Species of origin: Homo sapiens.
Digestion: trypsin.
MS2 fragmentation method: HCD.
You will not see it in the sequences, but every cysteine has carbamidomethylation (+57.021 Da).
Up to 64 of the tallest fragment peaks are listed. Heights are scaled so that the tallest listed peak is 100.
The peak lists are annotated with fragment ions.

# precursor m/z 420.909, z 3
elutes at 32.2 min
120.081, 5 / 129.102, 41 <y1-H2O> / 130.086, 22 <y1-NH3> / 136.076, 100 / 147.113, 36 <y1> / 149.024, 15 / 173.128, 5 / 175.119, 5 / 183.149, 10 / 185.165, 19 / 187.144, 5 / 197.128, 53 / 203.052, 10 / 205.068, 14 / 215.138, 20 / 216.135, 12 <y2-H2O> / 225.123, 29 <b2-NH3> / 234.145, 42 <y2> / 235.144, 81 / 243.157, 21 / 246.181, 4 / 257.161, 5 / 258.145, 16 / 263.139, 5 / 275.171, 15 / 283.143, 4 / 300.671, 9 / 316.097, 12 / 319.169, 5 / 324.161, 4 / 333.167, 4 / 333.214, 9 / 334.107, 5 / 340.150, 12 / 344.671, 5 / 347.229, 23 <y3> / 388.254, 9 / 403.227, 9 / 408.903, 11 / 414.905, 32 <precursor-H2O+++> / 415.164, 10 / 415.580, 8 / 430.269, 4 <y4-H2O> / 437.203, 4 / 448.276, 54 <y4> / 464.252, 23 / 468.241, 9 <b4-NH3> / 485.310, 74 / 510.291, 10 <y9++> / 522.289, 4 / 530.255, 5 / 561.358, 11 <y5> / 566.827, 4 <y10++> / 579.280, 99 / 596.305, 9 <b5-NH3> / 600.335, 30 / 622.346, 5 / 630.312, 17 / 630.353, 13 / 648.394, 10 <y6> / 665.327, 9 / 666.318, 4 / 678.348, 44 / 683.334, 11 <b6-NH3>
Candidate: QIKDQSLTLSK - secure
Molecular formula: C54H97N15O19 | Theoretical neutral mass: 1259.7085 Da | Bonds covered: 8 of 10 | Observed mass: 1259.705 Da | Stretches of unproven order: K3-Q5